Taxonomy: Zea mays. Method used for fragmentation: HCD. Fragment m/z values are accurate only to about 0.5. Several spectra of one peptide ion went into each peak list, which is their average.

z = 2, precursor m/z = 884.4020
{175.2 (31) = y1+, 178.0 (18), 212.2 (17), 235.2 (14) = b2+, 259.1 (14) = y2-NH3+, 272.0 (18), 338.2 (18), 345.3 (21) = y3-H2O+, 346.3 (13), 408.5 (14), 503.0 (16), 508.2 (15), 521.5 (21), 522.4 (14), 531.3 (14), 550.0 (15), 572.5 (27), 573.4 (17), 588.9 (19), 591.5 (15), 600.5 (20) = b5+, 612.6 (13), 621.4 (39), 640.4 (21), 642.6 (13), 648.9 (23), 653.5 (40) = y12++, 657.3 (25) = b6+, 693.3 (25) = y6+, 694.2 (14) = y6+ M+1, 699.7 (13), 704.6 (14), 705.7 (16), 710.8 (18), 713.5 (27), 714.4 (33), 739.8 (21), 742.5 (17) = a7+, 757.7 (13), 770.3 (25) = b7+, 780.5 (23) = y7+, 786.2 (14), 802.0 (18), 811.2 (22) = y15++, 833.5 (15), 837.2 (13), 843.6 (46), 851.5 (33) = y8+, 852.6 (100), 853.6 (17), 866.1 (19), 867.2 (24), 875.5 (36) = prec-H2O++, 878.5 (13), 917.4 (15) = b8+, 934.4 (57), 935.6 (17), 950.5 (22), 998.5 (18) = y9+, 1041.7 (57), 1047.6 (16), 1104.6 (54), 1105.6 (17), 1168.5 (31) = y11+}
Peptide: FSLDHGIM[Oxidation]ASSENSTR (0.99)
PTMs: oxidation on M8; Calculated monoisotopic mass: 1766.7894 Da; Intensity explained: 29%; Order not fixed by the main ion series: L3-D4, S11-T15